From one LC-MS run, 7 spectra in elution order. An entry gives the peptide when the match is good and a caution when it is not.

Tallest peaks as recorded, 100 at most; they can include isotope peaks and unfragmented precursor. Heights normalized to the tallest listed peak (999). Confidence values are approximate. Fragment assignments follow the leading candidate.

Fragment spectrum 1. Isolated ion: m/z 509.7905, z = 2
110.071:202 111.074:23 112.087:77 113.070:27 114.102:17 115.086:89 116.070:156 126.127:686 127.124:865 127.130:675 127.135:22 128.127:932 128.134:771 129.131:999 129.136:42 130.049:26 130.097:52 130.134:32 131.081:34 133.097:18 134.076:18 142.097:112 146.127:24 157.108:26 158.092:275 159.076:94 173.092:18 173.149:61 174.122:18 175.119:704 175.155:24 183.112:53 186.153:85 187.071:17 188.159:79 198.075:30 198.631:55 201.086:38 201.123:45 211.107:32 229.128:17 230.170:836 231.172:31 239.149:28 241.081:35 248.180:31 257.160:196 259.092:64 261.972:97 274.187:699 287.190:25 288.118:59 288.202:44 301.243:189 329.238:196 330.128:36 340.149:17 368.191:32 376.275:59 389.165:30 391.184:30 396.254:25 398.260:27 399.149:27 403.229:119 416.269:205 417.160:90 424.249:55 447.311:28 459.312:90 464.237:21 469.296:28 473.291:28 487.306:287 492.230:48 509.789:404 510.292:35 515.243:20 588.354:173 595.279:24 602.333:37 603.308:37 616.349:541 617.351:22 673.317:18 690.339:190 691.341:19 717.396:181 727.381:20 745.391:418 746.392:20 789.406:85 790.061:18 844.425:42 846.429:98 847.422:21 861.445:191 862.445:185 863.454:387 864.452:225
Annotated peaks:
m/z 175.119: y1+ +R
m/z 274.187: y2+ +V
m/z 403.229: y3+ +E
m/z 603.308: y5+ +AQ[+0.9840]
m/z 690.339: y6+ +S
m/z 329.238: b1+ +[+229.1629]-V
m/z 416.269: b2+ +S
m/z 487.306: b3+ +A
m/z 616.349: b4+ +Q[+0.9840]
m/z 745.391: b5+ +E
m/z 157.108: y1-H2O+
m/z 158.092: y1-NH3+
m/z 257.160: y2-NH3+
m/z 515.243: y4-NH3+
m/z 673.317: y6-NH3+
m/z 398.260: b2-H2O+
m/z 469.296: b3-H2O+
m/z 727.381: b5-H2O+
m/z 301.243: a1+
m/z 459.312: a3+
m/z 588.354: a4+
m/z 717.396: a5+
m/z 509.789: precursor++
m/z 131.081: internal SA-CO
m/z 159.076: internal SA
m/z 173.092: internal AQ[+0.9840]-CO
m/z 201.086: internal AQ[+0.9840]
m/z 241.081: internal Q[+0.9840]E-H2O
m/z 259.092: internal Q[+0.9840]E
m/z 288.118: internal SAQ[+0.9840]
m/z 330.128: internal AQ[+0.9840]E
m/z 417.160: internal SAQ[+0.9840]E
m/z 112.087: immonium R-NH3
m/z 230.170: intact tag
m/z 126.127: tag reporter
m/z 127.124: tag reporter
m/z 127.130: tag reporter
m/z 127.135: tag reporter
m/z 128.127: tag reporter
m/z 128.134: tag reporter
m/z 129.131: tag reporter
m/z 129.136: tag reporter
m/z 130.134: tag reporter
m/z 231.172: intact tag iso1
m/z 510.292: precursor++ iso1
m/z 617.351: b4+ iso1
m/z 691.341: y6+ iso1
m/z 746.392: b5+ iso1
Candidate: [+229.1629]-VSAQ[+0.9840]EVR
Assignment confidence: confident
Modifications: a TMT 6/10/11-plex tag on the N-terminus and deamidation on Q4
Monoisotopic mass: 1017.5658 Da
Precursor mass error: +0.7 ppm
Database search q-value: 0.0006
Protein: Ezrin (EZR, P15311)
Protein positions: 65-71

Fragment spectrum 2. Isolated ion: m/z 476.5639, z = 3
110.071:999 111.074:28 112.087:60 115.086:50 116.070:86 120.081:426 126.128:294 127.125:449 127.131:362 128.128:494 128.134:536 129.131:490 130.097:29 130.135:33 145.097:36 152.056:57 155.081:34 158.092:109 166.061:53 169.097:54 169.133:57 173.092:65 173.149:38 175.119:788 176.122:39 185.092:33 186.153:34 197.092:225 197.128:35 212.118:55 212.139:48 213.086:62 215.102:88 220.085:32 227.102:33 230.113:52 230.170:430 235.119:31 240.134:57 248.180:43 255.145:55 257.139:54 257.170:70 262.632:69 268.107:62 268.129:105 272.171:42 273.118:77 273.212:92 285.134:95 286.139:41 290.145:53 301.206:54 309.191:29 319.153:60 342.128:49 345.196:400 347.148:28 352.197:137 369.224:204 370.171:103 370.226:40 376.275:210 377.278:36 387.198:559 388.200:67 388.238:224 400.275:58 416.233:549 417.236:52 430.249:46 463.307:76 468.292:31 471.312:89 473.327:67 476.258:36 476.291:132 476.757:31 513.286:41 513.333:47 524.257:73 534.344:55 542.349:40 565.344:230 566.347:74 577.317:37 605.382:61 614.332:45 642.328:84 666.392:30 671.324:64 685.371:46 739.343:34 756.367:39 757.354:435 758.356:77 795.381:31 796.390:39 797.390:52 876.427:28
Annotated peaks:
m/z 175.119: y1+ +R
m/z 290.145: y2+ +D
m/z 387.198: y3+ +P
m/z 524.257: y4+ +H
m/z 262.632: y4++
m/z 671.324: y5+ +F
m/z 345.196: b1+ +[+229.1629]-D
m/z 416.233: b2+ +A
m/z 513.286: b3+ +P
m/z 642.328: b4+ +Q[+0.9840]
m/z 757.354: b5+ +D
m/z 158.092: y1-NH3+
m/z 273.118: y2-NH3+
m/z 370.171: y3-NH3+
m/z 739.343: b5-H2O+
m/z 388.238: a2+
m/z 614.332: a4+
m/z 169.097: internal AP
m/z 185.092: internal PD-CO
m/z 213.086: internal PD
m/z 227.102: internal PQ[+0.9840]
m/z 235.119: internal HP
m/z 257.139: internal FH-CO
m/z 285.134: internal FH
m/z 342.128: internal PQ[+0.9840]D
m/z 110.071: immonium H
m/z 112.087: immonium R-NH3
m/z 120.081: immonium F
m/z 230.170: intact tag
m/z 126.128: tag reporter
m/z 127.125: tag reporter
m/z 127.131: tag reporter
m/z 128.128: tag reporter
m/z 128.134: tag reporter
m/z 129.131: tag reporter
m/z 130.135: tag reporter
m/z 111.074: immonium H iso1
m/z 176.122: y1+ iso1
m/z 286.139: internal FH iso1
m/z 388.200: y3+ iso1
m/z 417.236: b2+ iso1
m/z 758.356: b5+ iso1
Candidate: [+229.1629]-DAPQ[+0.9840]DFHPDR
Assignment confidence: confident
Modifications: a TMT 6/10/11-plex tag on the N-terminus and deamidation on Q4
Monoisotopic mass: 1426.6680 Da
Precursor mass error: +1.3 ppm
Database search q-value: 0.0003
Protein: Filamin-A (FLNA, P21333)
Protein positions: 665-674

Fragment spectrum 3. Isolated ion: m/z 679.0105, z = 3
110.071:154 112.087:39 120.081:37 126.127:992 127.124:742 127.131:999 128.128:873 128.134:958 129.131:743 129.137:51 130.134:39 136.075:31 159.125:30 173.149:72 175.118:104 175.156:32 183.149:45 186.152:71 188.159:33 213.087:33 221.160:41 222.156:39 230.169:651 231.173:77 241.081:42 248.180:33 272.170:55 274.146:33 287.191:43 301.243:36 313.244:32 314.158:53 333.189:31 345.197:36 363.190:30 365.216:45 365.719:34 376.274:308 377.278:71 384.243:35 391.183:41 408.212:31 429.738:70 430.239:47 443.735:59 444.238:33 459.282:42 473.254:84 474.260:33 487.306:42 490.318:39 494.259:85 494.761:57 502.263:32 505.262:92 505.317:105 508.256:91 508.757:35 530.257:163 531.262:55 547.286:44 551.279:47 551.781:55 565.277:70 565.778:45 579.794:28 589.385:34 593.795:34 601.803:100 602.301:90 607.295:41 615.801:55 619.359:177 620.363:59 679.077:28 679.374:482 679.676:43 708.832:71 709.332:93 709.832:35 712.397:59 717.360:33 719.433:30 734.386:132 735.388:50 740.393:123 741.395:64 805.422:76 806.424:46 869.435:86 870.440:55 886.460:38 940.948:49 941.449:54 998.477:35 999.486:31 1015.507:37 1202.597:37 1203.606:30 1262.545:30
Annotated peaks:
m/z 376.274: y1+ +K[+229.1629]
m/z 505.317: y2+ +E
m/z 619.359: y3+ +N
m/z 734.386: y4+ +D
m/z 805.422: y5+ +A
m/z 547.286: b2+ +[+229.1629]-C[+57.0215]R[+0.9840]
m/z 274.146: b2++
m/z 886.460: b5+ +PLE
m/z 443.735: b5++
m/z 1015.507: b6+ +E
m/z 508.256: b6++
m/z 565.277: b7++ +N
m/z 615.801: b8++ +T
m/z 708.832: b10++ +AD
m/z 487.306: y2-H2O+
m/z 717.360: y4-NH3+
m/z 530.257: b2-NH3+
m/z 314.158: b3-NH3++
m/z 740.393: b4-NH3+
m/z 869.435: b5-NH3+
m/z 998.477: b6-NH3+
m/z 230.169: intact tag
m/z 126.127: tag reporter
m/z 127.124: tag reporter
m/z 127.131: tag reporter
m/z 128.128: tag reporter
m/z 128.134: tag reporter
m/z 129.131: tag reporter
m/z 129.137: tag reporter
m/z 130.134: tag reporter
m/z 231.173: intact tag iso1
m/z 377.278: y1+ iso1
m/z 444.238: b5++ iso1
m/z 508.757: b6++ iso1
m/z 531.262: b2-NH3+ iso1
m/z 565.778: b7++ iso1
m/z 620.363: y3+ iso1
m/z 709.332: b10++ iso1
m/z 709.832: b10++ iso2
m/z 735.388: y4+ iso1
m/z 741.395: b4-NH3+ iso1
m/z 806.424: y5+ iso1
m/z 870.440: b5-NH3+ iso1
m/z 999.486: b6-NH3+ iso1
Candidate: [+229.1629]-C[+57.0215]R[+0.9840]PLEENTADNEK[+229.1629]
Assignment confidence: fairly confident
Modifications: a TMT 6/10/11-plex tag on the N-terminus, carbamidomethylation on C1, citrullination on R2 and a TMT 6/10/11-plex tag on K13
Monoisotopic mass: 2034.0094 Da
Precursor mass error: +0.2 ppm
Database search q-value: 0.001
Protein: E3 SUMO-protein ligase RanBP2 (RANBP2, P49792)
Protein positions: 2696-2708

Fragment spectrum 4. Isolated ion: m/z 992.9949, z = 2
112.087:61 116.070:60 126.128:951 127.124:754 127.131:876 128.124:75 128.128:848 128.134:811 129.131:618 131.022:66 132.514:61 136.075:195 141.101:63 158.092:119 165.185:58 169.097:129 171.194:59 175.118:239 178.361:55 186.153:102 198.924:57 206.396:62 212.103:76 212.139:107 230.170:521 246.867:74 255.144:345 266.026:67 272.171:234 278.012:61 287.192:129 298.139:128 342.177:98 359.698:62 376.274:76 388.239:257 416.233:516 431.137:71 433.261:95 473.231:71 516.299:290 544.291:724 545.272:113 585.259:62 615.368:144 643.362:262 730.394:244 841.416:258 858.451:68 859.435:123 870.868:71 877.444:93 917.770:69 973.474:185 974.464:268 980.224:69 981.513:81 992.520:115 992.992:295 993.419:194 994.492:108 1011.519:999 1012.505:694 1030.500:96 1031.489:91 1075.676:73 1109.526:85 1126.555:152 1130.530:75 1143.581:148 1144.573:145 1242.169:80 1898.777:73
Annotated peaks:
m/z 175.118: y1+ +R
m/z 272.171: y2+ +P
m/z 545.272: y5+ +Q[+0.9840]GS
m/z 1012.505: y10+
m/z 1126.555: y11+ +N
m/z 287.192: b1+ +[+229.1629]-G
m/z 416.233: b2+ +E
m/z 544.291: b3+ +Q
m/z 643.362: b4+ +V
m/z 730.394: b5+ +S
m/z 859.435: b6+ +Q[+0.9840]
m/z 973.474: b7+ +N
m/z 1030.500: b8+ +G
m/z 1143.581: b9+ +L
m/z 158.092: y1-NH3+
m/z 255.144: y2-NH3+
m/z 342.177: y3-NH3+
m/z 1109.526: y11-NH3+
m/z 841.416: b6-H2O+
m/z 388.239: a2+
m/z 516.299: a3+
m/z 615.368: a4+
m/z 992.992: precursor++
m/z 141.101: internal PA-CO
m/z 169.097: internal PA
m/z 298.139: internal PAE
m/z 112.087: immonium R-NH3
m/z 230.170: intact tag
m/z 126.128: tag reporter
m/z 127.124: tag reporter
m/z 127.131: tag reporter
m/z 128.124: tag reporter
m/z 128.128: tag reporter
m/z 128.134: tag reporter
m/z 129.131: tag reporter
Candidate: [+229.1629]-GEQVSQ[+0.9840]NGLPAEQ[+0.9840]GSPR
Assignment confidence: leaning
Other contenders: [+229.1629]-GEQVSQN[+0.9840]GLPAEQ[+0.9840]GSPR, doubtful
Protein: Spectrin beta chain, non-erythrocytic 1 (SPTBN1, Q01082)
Protein positions: 2124-2140

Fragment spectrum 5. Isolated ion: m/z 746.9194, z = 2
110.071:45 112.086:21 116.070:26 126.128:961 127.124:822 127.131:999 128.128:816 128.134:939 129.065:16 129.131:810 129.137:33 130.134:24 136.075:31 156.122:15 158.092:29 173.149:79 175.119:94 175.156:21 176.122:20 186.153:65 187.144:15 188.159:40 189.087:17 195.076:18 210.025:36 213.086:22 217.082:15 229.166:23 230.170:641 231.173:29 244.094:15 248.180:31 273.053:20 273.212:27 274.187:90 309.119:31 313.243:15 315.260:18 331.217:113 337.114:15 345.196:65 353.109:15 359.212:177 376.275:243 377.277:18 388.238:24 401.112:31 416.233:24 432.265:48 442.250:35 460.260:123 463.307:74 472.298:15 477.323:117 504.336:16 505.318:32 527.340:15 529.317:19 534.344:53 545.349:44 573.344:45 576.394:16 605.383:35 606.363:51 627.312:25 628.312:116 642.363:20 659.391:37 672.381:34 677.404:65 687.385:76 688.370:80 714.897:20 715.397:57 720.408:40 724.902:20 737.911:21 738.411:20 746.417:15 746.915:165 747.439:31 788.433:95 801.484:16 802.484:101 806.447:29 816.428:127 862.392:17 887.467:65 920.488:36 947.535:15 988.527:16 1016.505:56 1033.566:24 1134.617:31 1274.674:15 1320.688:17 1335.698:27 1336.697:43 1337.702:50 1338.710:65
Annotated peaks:
m/z 376.275: y1+ +K[+229.1629]
m/z 477.323: y2+ +T
m/z 606.363: y3+ +E
m/z 677.404: y4+ +A
m/z 806.447: y5+ +Q[+0.9840]
m/z 920.488: y6+ +N
m/z 1033.566: y7+ +L
m/z 1134.617: y8+ +T
m/z 359.212: b1+ +[+229.1629]-E
m/z 460.260: b2+ +T
m/z 573.344: b3+ +L
m/z 687.385: b4+ +N
m/z 816.428: b5+ +Q[+0.9840]
m/z 887.467: b6+ +A
m/z 1016.505: b7+ +E
m/z 659.391: y4-H2O+
m/z 788.433: y5-H2O+
m/z 442.250: b2-H2O+
m/z 331.217: a1+
m/z 432.265: a2+
m/z 545.349: a3+
m/z 737.911: precursor-H2O++
m/z 746.915: precursor++
m/z 230.170: intact tag
m/z 126.128: tag reporter
m/z 127.124: tag reporter
m/z 127.131: tag reporter
m/z 128.128: tag reporter
m/z 128.134: tag reporter
m/z 129.131: tag reporter
m/z 129.137: tag reporter
m/z 130.134: tag reporter
m/z 231.173: intact tag iso1
m/z 377.277: y1+ iso1
m/z 738.411: precursor-H2O++ iso1
Candidate: [+229.1629]-ETLNQ[+0.9840]AETK[+229.1629]
Assignment confidence: leaning
Other contenders: [+229.1629]-ETLN[+0.9840]QAETK[+229.1629], doubtful
Protein: Nucleoprotein TPR (TPR, P12270)
Protein positions: 1481-1489

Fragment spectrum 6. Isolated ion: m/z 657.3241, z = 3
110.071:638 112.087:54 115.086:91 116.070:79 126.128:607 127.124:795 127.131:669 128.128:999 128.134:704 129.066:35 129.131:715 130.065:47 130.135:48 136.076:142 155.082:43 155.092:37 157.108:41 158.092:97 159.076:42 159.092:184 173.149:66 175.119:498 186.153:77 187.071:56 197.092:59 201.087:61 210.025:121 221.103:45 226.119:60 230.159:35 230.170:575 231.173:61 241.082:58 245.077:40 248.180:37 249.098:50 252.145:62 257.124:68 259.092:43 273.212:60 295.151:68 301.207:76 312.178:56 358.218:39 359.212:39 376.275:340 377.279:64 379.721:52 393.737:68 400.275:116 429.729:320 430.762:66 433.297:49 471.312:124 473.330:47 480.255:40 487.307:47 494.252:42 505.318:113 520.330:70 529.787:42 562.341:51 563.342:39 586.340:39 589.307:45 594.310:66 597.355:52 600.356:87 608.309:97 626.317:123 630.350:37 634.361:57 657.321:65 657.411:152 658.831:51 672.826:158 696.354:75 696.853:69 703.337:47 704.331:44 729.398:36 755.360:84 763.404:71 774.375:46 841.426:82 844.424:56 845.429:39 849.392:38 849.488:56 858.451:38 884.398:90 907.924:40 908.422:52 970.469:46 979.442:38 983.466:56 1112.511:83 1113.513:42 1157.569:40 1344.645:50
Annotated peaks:
m/z 175.119: y1+ +R
m/z 312.178: y2+ +H
m/z 626.317: y4+ +WQ
m/z 755.360: y5+ +E
m/z 884.398: y6+ +E
m/z 983.466: y7+ +V
m/z 1112.511: y8+ +E
m/z 858.451: b4+
m/z 429.729: b4++
m/z 494.252: b5++ +E
m/z 608.309: b7++ +VE
m/z 1344.645: b8+ +E
m/z 672.826: b8++
m/z 157.108: y1-H2O+
m/z 158.092: y1-NH3+
m/z 295.151: y2-NH3+
m/z 597.355: b2-NH3+
m/z 841.426: b4-NH3+
m/z 970.469: b5-NH3+
m/z 657.321: precursor+++
m/z 110.071: immonium H
m/z 112.087: immonium R-NH3
m/z 159.092: immonium W
m/z 230.170: intact tag
m/z 126.128: tag reporter
m/z 127.124: tag reporter
m/z 127.131: tag reporter
m/z 128.128: tag reporter
m/z 128.134: tag reporter
m/z 129.131: tag reporter
m/z 130.135: tag reporter
m/z 231.173: intact tag iso1
m/z 1113.513: y8+ iso1
Candidate: [+229.1629]-RK[+100.0160]EDEVEEWQHR
Assignment confidence: fairly confident
Modifications: a TMT 6/10/11-plex tag on the N-terminus and succinylation on K2
Monoisotopic mass: 1968.9493 Da
Precursor mass error: +0.6 ppm
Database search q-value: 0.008
Protein: Ezrin (EZR, P15311)
Protein positions: 437-448

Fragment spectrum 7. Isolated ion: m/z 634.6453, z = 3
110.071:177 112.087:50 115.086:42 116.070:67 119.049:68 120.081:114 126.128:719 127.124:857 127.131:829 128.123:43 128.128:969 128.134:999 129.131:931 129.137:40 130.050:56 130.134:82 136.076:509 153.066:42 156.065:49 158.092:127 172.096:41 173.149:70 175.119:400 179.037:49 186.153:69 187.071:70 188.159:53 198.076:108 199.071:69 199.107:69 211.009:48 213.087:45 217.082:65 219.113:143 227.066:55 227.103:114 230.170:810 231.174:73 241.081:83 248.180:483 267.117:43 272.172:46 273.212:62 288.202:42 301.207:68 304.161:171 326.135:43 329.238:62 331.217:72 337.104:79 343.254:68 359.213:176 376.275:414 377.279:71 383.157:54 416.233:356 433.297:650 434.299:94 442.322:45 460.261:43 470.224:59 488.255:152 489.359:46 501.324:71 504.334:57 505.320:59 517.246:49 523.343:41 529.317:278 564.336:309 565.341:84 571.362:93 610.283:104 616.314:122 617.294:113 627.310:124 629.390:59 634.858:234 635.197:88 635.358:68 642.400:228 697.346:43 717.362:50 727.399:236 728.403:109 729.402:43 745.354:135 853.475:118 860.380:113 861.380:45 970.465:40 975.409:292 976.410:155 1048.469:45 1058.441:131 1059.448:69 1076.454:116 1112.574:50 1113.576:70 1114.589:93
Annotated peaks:
m/z 376.275: y1+ +K[+229.1629]
m/z 433.297: y2+ +G
m/z 564.336: y3+ +M
m/z 727.399: y4+ +Y
m/z 359.213: b1+ +[+229.1629]-E
m/z 488.255: b2+ +E
m/z 616.314: b3+ +Q
m/z 745.354: b4+ +Q[+0.9840]
m/z 860.380: b5+ +D
m/z 975.409: b6+ +D
m/z 1076.454: b7+ +T
m/z 1058.441: b7-H2O+
m/z 331.217: a1+
m/z 460.261: a2+
m/z 717.362: a4+
m/z 136.076: immonium Y
m/z 230.170: intact tag
m/z 126.128: tag reporter
m/z 127.124: tag reporter
m/z 127.131: tag reporter
m/z 128.123: tag reporter
m/z 128.128: tag reporter
m/z 128.134: tag reporter
m/z 129.131: tag reporter
m/z 129.137: tag reporter
m/z 130.134: tag reporter
m/z 231.174: intact tag iso1
m/z 377.279: y1+ iso1
m/z 434.299: y2+ iso1
m/z 565.341: y3+ iso1
m/z 728.403: y4+ iso1
m/z 729.402: y4+ iso2
m/z 861.380: b5+ iso1
m/z 976.410: b6+ iso1
m/z 1059.448: b7-H2O+ iso1
Candidate: [+229.1629]-EEQQ[+0.9840]DDTVYMGK[+229.1629]
Assignment confidence: tentative
Other contenders: [+229.1629]-EEQ[+0.9840]QDDTVYMGK[+229.1629], doubtful
Protein: Dynactin subunit 1 (DCTN1, Q14203)
Protein positions: 1236-1247

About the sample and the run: The sample under study is from Homo sapiens. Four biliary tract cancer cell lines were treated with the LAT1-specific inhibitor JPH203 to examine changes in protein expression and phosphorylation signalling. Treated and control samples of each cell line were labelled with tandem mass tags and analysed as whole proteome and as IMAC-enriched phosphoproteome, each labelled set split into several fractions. Recorded for this sample: strain: HuCCT1; material: biliary tract cancer cells; extract: whole proteome. Proteolysis: trypsin. Instrument = Q Exactive.